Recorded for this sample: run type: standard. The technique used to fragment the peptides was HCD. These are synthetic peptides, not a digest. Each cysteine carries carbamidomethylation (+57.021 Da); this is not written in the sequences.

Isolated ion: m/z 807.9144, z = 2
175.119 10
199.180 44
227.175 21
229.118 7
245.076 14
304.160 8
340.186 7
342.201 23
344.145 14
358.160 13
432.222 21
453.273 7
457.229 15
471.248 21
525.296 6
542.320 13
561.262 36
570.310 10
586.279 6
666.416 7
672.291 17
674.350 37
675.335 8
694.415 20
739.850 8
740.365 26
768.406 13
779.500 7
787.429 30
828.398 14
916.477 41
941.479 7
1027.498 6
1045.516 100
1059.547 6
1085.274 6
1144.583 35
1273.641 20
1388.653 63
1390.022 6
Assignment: LLDEVEELLEQER - 0.99
PTMs: none | Chemical formula: C69H115N17O27 | Calculated monoisotopic mass: 1613.8148 Da | Matched intensity: 81% | Order taken from the database: none
Interpreted peaks: 175.119 is y1 | 199.180 is a2 | 227.175 is b2 | 229.118 is internal LD | 245.076 is internal DE | 304.160 is y2 | 342.201 is b3 | 344.145 is internal DEV | 358.160 is internal LDE | 432.222 is y3 | 457.229 is internal LDEV | 471.248 is b4 | 542.320 is a5 | 561.262 is y4 | 570.310 is b5 | 674.350 is y5 | 787.429 is y6 | 828.398 is b7 | 916.477 is y7 | 941.479 is b8 | 1027.498 is y8-H2O | 1045.516 is y8 | 1144.583 is y9 | 1273.641 is y10 | 1388.653 is y11